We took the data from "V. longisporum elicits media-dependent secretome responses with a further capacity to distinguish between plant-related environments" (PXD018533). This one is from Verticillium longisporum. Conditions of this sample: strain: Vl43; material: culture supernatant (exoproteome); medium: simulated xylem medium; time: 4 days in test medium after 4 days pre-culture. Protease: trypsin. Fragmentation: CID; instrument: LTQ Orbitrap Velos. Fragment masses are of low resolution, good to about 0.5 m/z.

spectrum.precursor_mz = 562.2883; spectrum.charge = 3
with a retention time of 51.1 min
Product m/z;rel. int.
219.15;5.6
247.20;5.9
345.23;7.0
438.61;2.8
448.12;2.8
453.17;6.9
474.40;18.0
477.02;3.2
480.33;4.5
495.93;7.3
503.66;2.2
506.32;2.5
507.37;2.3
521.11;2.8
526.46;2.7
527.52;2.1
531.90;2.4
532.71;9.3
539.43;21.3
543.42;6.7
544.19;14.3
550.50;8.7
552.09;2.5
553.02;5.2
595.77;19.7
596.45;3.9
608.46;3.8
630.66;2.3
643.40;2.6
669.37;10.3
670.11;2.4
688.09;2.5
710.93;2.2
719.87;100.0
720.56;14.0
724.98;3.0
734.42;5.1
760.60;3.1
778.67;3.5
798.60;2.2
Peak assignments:
ion	m/z
y4	506.32
y5 +H	643.40
y8 2+ +TVM(ox)	495.93
y9 2+ +S	539.43
y10 2+ +L	595.77
y11 2+ +F	669.37
y12 2+ +T	719.87
b2 +FV	247.20
b5 +TFL	608.46
y12-H2O 3+	474.40
a2	219.15
Top hit: FVTFLSTVM(ox)HPFSR
Confidence: 0.99
Modifications: oxidation on M9 | Molecular formula: C79H117N19O20S | Share of listed intensity explained: 60% | Cleavages seen: 7 of 13 | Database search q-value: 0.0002 | Protein: Glucose-methanol-choline oxidoreductase N-terminal domain-containing protein (BN1708_015652, A0A0G4M6Y8) | Position in protein: 430-443 | Species: Verticillium longisporum | Neutral mass: 1683.843 Da | Stretches of unproven order: F1-V2, T7-M9, P11-R14